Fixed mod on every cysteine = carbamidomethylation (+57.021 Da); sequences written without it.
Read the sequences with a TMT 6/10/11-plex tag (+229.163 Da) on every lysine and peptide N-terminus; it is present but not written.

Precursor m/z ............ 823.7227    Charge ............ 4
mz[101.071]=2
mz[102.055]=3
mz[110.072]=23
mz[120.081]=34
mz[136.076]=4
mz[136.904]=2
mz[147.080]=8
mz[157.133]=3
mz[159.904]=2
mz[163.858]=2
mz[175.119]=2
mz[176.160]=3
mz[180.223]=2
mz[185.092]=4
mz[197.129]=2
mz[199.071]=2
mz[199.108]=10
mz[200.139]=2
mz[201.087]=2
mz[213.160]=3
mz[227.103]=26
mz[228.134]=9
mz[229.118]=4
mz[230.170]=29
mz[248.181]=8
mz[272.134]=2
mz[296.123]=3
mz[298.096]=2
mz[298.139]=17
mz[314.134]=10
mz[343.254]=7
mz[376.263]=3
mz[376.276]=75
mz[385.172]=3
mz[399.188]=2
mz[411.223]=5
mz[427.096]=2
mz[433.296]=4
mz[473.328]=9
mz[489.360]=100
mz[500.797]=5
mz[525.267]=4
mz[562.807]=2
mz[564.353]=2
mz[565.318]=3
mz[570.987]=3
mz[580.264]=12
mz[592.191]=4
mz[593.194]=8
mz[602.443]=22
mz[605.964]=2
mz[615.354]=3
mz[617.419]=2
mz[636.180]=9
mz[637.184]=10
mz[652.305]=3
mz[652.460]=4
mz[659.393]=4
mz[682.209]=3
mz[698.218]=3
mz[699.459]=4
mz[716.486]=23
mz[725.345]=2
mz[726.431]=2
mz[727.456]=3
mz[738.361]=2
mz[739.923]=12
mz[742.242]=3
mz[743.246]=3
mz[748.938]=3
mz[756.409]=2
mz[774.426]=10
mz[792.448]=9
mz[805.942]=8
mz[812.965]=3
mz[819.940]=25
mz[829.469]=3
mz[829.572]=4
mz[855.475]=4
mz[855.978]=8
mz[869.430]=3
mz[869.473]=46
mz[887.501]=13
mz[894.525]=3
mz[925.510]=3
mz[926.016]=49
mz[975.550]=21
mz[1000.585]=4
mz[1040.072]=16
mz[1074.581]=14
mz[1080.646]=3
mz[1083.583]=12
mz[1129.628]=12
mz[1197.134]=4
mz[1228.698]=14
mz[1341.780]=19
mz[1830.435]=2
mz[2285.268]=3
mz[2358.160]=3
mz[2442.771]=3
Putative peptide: LEASSGILEVLHCVLVESPEALNIIK
ID confidence: high
Modifications: only the fixed ones; Formula: C142[13C]8H253N33[15N]2O44S; Bonds covered: 19 of 25; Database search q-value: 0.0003; Protein's organism: Mus musculus; Neutral mass: 3290.862 Da
Marked peaks: 102.055 = Imm-E, 110.072 = Imm-H, 185.092 = internal-SP, 199.108 = internal-PE-CO, 200.139 = internal-LN-CO, 201.087 = internal-EA, 213.160 = internal-VL, 227.103 = internal-PE, 228.134 = internal-LN, 229.118 = internal-EV, 230.170 = tag ion, 296.123 = internal-ESP-H2O, 298.096 = internal-HC, 298.139 = internal-PEA, 314.134 = internal-ESP, 343.254 = b(1), 376.276 = y(1), 385.172 = internal-SPEA, 411.223 = internal-PEAL, 489.360 = y(2), 525.267 = internal-PEALN, 602.443 = y(3), 699.459 = y(4)-NH3, 716.486 = y(4), 739.923 = b(12)++, 756.409 = b(6)-H2O, 774.426 = b(6), 819.940 = b(13)++, 829.572 = y(5), 869.473 = b(14)++, 887.501 = b(7), 926.016 = b(15)++, 975.550 = b(16)++, 1000.585 = b(8), 1040.072 = b(17)++, 1074.581 = b(18)-H2O++, 1083.583 = b(18)++, 1129.628 = b(9), 1228.698 = b(10), 1341.780 = b(11)

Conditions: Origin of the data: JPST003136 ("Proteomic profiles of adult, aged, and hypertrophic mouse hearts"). Organism: Mus musculus. Conditions of this sample: strain: C57BL/6J; material: heart left ventricle. The enzyme used for digestion was trypsin. Which instrument and fragmentation? Q Exactive and HCD.